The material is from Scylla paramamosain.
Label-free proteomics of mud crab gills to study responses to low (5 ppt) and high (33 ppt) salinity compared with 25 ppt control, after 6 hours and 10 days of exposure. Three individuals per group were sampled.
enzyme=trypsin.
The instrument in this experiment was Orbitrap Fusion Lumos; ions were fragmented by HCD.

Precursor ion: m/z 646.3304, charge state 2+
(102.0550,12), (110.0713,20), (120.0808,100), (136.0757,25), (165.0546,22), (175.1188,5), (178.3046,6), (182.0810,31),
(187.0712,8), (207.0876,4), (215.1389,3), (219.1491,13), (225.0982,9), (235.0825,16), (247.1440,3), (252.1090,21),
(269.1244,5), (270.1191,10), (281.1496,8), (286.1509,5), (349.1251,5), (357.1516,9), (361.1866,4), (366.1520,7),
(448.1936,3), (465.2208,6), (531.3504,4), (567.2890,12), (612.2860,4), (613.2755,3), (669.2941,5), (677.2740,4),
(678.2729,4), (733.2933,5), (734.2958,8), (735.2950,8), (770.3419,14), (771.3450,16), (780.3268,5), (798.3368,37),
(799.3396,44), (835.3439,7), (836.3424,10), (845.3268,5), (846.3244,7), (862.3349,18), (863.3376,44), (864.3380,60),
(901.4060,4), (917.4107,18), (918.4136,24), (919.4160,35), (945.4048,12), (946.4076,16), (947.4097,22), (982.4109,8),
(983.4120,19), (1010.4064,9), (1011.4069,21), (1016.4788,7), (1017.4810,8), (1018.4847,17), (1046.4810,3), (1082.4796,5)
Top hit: NHNVFIPISHN - 90%
Modified residues: none
Molecular formula: C58H86N18O16
Monoisotopic mass: 1290.6469 Da
Explained intensity: 24%
Bonds covered: 7 of 10
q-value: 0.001
Protein match: Cryptocyanin (O3P69_003801, A0AAW0UGX5)
Residues: 653-663
Protein's organism: Scylla paramamosain
Measured neutral mass: 1290.646 Da
Specificity: one end was not made by the enzyme
Stretches of unproven order: N1-H2, P7-I8, H10-N11
Ions assigned:
(102.0550,12) "none", (110.0713,20) "imm(H)", (120.0808,100) "imm(F)", (136.0757,25) "none", (165.0546,22) "none", (175.1188,5) "none", (178.3046,6) "none", (182.0810,31) "none",
(187.0712,8) "none", (207.0876,4) "none", (215.1389,3) "none", (219.1491,13) "none", (225.0982,9) "none", (235.0825,16) "b2-NH3", (247.1440,3) "none", (252.1090,21) "b2",
(269.1244,5) "none", (270.1191,10) "y2", (281.1496,8) "none", (286.1509,5) "none", (349.1251,5) "b3-NH3", (357.1516,9) "y3", (361.1866,4) "int(NVF)", (366.1520,7) "b3",
(448.1936,3) "b4-NH3", (465.2208,6) "b4", (531.3504,4) "none", (567.2890,12) "y5", (612.2860,4) "b5", (613.2755,3) "none", (669.2941,5) "none", (677.2740,4) "none",
(678.2729,4) "none", (733.2933,5) "none", (734.2958,8) "none", (735.2950,8) "none", (770.3419,14) "none", (771.3450,16) "none", (780.3268,5) "none", (798.3368,37) "none",
(799.3396,44) "none", (835.3439,7) "none", (836.3424,10) "none", (845.3268,5) "none", (846.3244,7) "none", (862.3349,18) "none", (863.3376,44) "none", (864.3380,60) "none",
(901.4060,4) "none", (917.4107,18) "none", (918.4136,24) "none", (919.4160,35) "none", (945.4048,12) "none", (946.4076,16) "none", (947.4097,22) "none", (982.4109,8) "none",
(983.4120,19) "none", (1010.4064,9) "none", (1011.4069,21) "none", (1016.4788,7) "none", (1017.4810,8) "none", (1018.4847,17) "none", (1046.4810,3) "none", (1082.4796,5) "none"